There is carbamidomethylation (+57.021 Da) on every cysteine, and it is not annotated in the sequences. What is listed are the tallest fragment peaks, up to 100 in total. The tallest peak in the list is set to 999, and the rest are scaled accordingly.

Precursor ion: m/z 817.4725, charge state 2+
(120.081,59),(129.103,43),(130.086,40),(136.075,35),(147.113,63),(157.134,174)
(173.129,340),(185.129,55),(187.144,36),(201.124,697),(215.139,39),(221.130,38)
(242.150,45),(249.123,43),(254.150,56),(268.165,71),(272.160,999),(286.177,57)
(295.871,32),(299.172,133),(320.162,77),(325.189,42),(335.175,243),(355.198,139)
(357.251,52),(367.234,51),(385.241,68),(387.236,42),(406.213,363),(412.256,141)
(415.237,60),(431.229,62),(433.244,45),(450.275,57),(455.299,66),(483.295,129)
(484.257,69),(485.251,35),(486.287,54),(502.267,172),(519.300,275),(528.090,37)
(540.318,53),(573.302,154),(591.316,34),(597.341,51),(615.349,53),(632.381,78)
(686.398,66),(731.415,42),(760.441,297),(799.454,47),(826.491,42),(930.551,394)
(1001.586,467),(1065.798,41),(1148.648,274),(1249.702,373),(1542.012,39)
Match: SLAITFAIGGALLAGMK (high, 99%)
Mods: none
Formula: C75H128N18O20S
Precursor error: +1.9 ppm
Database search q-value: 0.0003
Protein match: Protein SCO1 homolog, mitochondrial (SCO1, O75880)
Position in protein: 97-113
Species: Homo sapiens
Measured neutral mass: 1632.930 Da
Order not shown by the fragments: S1-L2, I8-G9, G10-A11, G15-M16
Peaks accounted for: 120.081 [immonium F] | 129.103 [y1-18] | 130.086 [y1-17] | 147.113 [y1] | 157.134 [internal LA-28] | 173.129 [a2] | 185.129 [internal LA] | 187.144 [internal IT-28] | 201.124 [b2] | 215.139 [internal IT] | 221.130 [internal TF-28] | 242.150 [internal AIG] | 249.123 [internal TF] | 254.150 [b3-18] | 268.165 [internal AIT-18] | 272.160 [b3] | 286.177 [internal AIT] | 299.172 [internal AIGG] | 320.162 [internal TFA] | 335.175 [y3] | 357.251 [a4] | 367.234 [b4-18] | 385.241 [b4] | 406.213 [y4] | 433.244 [internal AITF] | 486.287 [b5] | 502.267 [y5-17] | 519.300 [y5] | 615.349 [b6-18] | 632.381 [y6] | 686.398 [b7-18] | 760.441 [y8] | 930.551 [y10] | 1001.586 [y11] | 1148.648 [y12] | 1249.702 [y13]

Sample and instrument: Species: Homo sapiens. Recorded for this sample: run type: fraction series; material: kidney cortex biopsy, pooled; fraction: gel slice 18. The protease here was trypsin. Acquisition was done on Q Exactive HF.